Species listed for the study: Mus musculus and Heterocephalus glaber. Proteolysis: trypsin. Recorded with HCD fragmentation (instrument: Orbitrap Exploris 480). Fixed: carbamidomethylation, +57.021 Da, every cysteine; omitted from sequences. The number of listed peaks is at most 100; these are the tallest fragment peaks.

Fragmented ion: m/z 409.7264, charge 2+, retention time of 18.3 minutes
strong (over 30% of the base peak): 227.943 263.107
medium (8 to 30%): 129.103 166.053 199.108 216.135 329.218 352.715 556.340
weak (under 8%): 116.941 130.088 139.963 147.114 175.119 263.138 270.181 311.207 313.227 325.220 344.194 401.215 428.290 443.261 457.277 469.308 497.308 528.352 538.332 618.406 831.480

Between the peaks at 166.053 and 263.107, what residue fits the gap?
The two peaks differ by 97.054; this matches proline (P), residue mass 97.053.

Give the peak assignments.
m/z 166.05: y1
m/z 199.11: b2-NH3
m/z 216.14: b2
m/z 263.11: y2
m/z 270.18: internal IVG
m/z 311.21: b3-H2O
m/z 329.22: b3
m/z 401.22: precursor-NH3²⁺
m/z 428.29: b4
m/z 528.35: a6
m/z 538.33: b6-H2O
m/z 556.34: b6

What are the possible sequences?
SKIVGAPM(ox) 99%

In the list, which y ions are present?
y1 and y2.